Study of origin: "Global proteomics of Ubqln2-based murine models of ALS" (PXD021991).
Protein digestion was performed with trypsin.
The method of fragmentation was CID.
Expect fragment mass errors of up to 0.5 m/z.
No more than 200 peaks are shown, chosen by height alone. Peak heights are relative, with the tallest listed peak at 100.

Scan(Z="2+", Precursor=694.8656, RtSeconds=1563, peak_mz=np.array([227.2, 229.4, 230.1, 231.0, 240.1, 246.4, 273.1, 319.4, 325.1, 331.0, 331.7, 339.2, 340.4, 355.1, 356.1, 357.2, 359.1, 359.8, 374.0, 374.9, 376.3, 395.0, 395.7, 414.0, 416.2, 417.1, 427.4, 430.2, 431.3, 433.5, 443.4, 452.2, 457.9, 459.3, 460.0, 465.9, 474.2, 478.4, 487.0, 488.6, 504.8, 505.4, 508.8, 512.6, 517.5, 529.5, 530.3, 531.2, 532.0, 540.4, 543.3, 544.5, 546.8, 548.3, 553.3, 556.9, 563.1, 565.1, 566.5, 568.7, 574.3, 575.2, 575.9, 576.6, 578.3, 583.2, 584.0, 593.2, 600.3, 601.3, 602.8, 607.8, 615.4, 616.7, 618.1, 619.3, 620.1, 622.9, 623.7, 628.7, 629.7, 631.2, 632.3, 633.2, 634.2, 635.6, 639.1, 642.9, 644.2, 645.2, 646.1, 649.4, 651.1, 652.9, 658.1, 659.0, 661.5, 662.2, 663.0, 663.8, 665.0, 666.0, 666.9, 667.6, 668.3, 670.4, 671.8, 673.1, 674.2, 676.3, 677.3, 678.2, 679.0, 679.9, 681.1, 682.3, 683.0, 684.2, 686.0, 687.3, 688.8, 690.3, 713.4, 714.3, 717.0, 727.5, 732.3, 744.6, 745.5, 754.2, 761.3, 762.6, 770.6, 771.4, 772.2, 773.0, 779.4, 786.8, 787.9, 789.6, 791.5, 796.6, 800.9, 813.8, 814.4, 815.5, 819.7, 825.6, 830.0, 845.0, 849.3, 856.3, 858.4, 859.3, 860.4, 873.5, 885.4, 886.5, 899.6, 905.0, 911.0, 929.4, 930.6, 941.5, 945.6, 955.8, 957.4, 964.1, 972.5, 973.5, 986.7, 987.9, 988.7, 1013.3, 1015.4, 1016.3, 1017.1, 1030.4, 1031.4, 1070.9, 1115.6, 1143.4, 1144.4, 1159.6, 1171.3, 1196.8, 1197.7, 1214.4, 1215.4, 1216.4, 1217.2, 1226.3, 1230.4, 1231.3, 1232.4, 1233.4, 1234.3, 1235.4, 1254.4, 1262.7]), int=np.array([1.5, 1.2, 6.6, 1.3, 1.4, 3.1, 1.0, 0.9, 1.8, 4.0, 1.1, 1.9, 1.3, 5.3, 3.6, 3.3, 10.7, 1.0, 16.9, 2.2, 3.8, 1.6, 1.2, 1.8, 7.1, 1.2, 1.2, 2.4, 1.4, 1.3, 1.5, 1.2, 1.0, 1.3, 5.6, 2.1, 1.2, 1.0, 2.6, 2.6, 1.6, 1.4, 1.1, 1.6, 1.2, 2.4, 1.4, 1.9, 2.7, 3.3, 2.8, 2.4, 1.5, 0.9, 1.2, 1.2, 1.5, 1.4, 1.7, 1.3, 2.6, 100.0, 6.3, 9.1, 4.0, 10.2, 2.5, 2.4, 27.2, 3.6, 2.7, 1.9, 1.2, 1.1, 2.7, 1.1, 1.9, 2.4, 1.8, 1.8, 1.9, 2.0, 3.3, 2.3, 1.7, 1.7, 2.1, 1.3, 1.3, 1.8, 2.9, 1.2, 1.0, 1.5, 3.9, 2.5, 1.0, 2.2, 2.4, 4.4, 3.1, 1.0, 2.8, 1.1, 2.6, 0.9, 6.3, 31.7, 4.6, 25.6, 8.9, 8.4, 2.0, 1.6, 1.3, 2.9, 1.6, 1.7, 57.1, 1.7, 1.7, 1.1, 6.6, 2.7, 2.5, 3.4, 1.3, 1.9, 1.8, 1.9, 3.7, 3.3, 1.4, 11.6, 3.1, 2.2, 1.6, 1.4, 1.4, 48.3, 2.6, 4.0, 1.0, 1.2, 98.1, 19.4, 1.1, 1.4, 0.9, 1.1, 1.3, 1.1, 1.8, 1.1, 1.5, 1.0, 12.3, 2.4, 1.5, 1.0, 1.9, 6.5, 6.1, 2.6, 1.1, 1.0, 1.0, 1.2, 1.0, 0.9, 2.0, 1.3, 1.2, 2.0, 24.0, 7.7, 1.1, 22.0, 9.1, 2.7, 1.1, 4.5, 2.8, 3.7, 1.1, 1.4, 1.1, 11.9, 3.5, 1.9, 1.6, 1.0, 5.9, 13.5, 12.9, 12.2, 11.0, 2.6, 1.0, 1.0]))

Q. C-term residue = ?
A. R (arginine).

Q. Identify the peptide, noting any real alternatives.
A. [+229.1629]-ETDTLPEQAR - almost certain

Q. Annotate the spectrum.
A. 359.1 (b1), 374.0 (y3), 374.9 (y3+i), 575.2 (b3), 583.2 (y5-NH3), 584.0 (y5-NH3+i), 600.3 (y5), 601.3 (y5+i), 676.3 (b4), 677.3 (b4+i), 686.0 (p-H2O²⁺), 713.4 (y6), 714.3 (y6+i), 771.4 (b5-H2O), 789.6 (b5), 814.4 (y7), 815.5 (y7+i), 929.4 (y8), 1015.4 (b7), 1016.3 (b7+i), 1030.4 (y9), 1031.4 (y9+i), 1143.4 (b8), 1144.4 (b8+i), 1214.4 (b9), 1215.4 (b9+i)